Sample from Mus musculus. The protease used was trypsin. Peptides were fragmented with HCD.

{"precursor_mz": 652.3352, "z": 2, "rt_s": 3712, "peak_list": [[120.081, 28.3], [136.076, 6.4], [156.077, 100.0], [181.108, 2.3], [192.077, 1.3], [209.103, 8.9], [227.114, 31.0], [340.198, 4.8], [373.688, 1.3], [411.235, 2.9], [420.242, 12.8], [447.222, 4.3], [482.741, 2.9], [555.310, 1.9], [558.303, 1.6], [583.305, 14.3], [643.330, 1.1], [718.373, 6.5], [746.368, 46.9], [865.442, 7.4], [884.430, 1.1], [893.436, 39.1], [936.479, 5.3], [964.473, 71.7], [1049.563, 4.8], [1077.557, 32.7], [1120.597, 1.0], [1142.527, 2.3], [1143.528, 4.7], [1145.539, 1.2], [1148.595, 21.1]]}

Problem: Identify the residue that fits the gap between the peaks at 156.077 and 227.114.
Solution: The difference is 71.037, which corresponds to alanine (A), residue mass 71.037.

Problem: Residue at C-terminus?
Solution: Histidine, H.

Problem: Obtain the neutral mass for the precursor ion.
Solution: 1302.656 Da; that is (m/z − 1.00728) times 2.

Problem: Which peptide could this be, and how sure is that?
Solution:
#1 [+304.2071]-DYYFALAH (prob. 99%)

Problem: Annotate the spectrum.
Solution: 156.077 [y1]; 227.114 [y2]; 340.198 [y3]; 411.235 [y4]; 558.303 [y5]; 884.430 [y7]; 420.242 [b1]; 583.305 [b2]; 746.368 [b3]; 893.436 [b4]; 964.473 [b5]; 1077.557 [b6]; 1148.595 [b7]; 209.103 [y2-H2O]; 555.310 [a2]; 718.373 [a3]; 865.442 [a4]; 936.479 [a5]; 1049.563 [a6]; 1120.597 [a7]; 643.330 [precursor-H2O 2+]; 120.081 [imm. F]; 136.076 [imm. Y]

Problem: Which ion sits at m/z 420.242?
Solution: m/z 420.242 corresponds to b1, i.e. the first residue (D), charge 1+.